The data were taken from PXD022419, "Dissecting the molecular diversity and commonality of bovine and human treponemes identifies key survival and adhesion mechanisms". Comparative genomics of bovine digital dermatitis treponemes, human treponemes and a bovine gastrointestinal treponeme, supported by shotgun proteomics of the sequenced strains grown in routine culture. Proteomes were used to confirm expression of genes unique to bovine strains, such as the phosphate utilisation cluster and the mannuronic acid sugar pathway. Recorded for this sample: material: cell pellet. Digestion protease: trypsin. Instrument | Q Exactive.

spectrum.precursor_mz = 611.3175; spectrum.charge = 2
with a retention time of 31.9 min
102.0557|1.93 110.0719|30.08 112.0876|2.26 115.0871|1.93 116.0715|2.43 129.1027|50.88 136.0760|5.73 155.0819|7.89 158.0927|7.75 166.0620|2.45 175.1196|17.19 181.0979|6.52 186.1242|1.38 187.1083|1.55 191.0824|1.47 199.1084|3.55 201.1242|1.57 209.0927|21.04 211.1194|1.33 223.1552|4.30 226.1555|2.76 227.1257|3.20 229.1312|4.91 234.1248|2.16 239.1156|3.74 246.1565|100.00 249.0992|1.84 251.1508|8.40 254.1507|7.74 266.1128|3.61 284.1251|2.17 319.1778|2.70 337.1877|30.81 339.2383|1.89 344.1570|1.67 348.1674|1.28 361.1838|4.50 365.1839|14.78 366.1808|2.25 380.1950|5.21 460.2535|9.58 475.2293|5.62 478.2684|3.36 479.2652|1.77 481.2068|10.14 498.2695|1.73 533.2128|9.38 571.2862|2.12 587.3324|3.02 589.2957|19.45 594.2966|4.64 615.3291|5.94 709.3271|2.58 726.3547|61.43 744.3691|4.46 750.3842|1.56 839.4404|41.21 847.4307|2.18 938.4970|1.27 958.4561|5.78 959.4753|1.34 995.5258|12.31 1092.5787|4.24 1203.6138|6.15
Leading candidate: EPGVLHEVDAR (confidence 0.99)
Modifications: none | Formula: C52H84N16O18 | Calculated mass: 1220.6149 Da | Mass error: +4.5 ppm
Labelled peaks: 246.16 [y2+]; 726.35 [y6+]; 839.44 [y7+]; 110.07 [imm. H]; 209.09 [b2-H2O+]; 589.30 [y5+]; 175.12 [y1+]; 365.18 [b4-H2O+]; 995.53 [y9+]; 481.21 [internal HEVD]; 460.25 [y4+]; 251.15 [internal LH]; 155.08 [internal PG]; 158.09 [y1-NH3+]; 254.15 [internal PGV]; 615.33 [b6-H2O+]; 380.20 [internal LHE]; 229.13 [y2-NH3+]; 361.18 [y3+]; 744.37 [b7-H2O+]; 223.16 [internal LH-CO]; 1092.58 [y10+]; 266.11 [b3-H2O+]; 199.11 [a2+]; 478.27 [b5-H2O+]; 709.33 [y6-NH3+]; 112.09 [imm. R-NH3]; 366.18 [internal HEV]; 284.13 [b3+]; 571.29 [y5-H2O+]; 102.06 [a1+]; 479.27 [internal VLHE]; 498.27 [y9++]; 344.16 [y3-NH3+]; 348.17 [internal HEV-H2O]